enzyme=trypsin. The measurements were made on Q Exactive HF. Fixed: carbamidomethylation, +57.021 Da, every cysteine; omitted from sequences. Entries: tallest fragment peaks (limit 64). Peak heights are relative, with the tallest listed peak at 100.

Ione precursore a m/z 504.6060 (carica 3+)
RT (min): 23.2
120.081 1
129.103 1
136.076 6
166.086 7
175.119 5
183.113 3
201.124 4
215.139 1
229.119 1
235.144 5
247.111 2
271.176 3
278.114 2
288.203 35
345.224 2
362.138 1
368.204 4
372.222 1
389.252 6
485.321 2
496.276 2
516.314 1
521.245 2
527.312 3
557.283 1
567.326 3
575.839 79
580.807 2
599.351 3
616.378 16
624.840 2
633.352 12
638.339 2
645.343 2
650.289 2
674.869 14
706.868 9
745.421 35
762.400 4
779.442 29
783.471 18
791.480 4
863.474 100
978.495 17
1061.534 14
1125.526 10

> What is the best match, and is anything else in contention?
VM[Oxidation]DPNRPGLLDLR
Est. probability: 0.99

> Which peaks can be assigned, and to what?
175.12 -> y1, 183.11 -> b2-CH4SO, 247.11 -> b2, 271.18 -> y2-NH3, 288.20 -> y2, 362.14 -> b3, 368.20 -> internal-PNR, 496.28 -> internal-PGLLD, 516.31 -> y4, 527.31 -> y9^2, 567.33 -> y10-NH3^2, 575.84 -> y10^2, 624.84 -> y11-NH3^2, 633.35 -> y11^2, 674.87 -> y12-CH4SO^2, 706.87 -> y12^2, 783.47 -> y7

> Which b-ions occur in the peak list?
b2 and b3.

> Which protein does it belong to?
T-complex protein 1 subunit delta (PPAR00522_LOCUS16894, A0A7S0VJK2, Polytomella parva), residues 181 to 193.

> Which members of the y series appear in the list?
y1, y2, y4, y7, y9, y10, y11 and y12.

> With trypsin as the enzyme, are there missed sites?
No missed sites.